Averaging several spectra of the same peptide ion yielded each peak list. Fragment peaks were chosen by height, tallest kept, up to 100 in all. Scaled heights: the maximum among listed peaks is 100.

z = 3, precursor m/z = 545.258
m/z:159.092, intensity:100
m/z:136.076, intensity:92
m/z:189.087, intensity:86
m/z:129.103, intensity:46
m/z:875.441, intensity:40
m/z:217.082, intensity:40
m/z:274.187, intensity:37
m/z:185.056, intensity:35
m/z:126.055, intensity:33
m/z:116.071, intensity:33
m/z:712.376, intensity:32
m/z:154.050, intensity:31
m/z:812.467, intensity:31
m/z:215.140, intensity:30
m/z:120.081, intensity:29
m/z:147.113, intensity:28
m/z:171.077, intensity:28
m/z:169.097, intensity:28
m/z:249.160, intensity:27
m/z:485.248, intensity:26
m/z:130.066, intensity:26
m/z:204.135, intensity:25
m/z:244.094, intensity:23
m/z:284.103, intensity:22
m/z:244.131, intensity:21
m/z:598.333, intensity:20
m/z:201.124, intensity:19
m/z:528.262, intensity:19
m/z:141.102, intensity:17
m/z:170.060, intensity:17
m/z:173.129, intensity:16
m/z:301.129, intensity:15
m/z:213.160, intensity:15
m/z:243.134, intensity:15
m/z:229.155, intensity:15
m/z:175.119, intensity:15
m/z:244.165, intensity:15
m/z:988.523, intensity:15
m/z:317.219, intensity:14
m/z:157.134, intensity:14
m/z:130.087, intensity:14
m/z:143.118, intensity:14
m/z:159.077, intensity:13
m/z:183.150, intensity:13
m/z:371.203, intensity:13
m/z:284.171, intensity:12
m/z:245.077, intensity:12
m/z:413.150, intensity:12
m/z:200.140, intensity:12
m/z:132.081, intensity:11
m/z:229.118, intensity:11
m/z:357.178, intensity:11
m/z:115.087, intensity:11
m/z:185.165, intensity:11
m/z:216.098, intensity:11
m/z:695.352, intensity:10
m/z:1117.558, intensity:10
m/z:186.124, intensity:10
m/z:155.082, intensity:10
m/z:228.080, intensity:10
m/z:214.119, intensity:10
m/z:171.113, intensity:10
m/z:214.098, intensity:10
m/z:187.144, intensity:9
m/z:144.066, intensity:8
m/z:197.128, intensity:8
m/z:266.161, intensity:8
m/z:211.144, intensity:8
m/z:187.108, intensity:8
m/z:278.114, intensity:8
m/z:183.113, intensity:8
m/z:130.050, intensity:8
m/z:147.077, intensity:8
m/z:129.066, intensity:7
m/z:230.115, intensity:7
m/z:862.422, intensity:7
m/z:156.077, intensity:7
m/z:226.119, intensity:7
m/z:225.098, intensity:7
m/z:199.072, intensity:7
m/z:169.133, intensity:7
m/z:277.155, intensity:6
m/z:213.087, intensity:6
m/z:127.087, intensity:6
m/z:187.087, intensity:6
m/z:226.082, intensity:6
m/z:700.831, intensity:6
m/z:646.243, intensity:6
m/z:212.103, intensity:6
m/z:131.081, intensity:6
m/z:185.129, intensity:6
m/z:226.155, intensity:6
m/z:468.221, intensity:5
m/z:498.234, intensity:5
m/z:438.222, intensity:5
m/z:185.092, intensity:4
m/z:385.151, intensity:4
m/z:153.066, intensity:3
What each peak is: [(147.113, "y(1)+ +K"), (284.171, "y(2)+ +H"), (371.203, "y(3)+ +S"), (485.248, "y(4)+ +N"), (598.333, "y(5)+ +I"), (712.376, "y(6)+ +N"), (875.441, "y(7)+ +Y"), (438.222, "y(7)++"), (988.523, "y(8)+ +L"), (1117.558, "y(9)+ +E"), (217.082, "b(2)+ +SE"), (646.243, "b(5)+ +WNE"), (129.103, "y(1)-H2O+"), (130.087, "y(1)-NH3+"), (266.161, "y(2)-H2O+"), (468.221, "y(4)-NH3+"), (695.352, "y(6)-NH3+"), (700.831, "y(11)-NH3++"), (199.072, "b(2)-H2O+"), (385.151, "b(3)-H2O+"), (189.087, "a(2)+"), (357.178, "internal-NEL"), (136.076, "Y immonium"), (159.092, "W immonium")]
First choice: SEWNELYNINSHK
Confidence: 99%
Modifications: none; Explained intensity: 38%; Order not fixed by the main ion series: S1-E2, W3-N4

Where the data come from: The sample was prepared from Escherichia coli. Frag. method: HCD.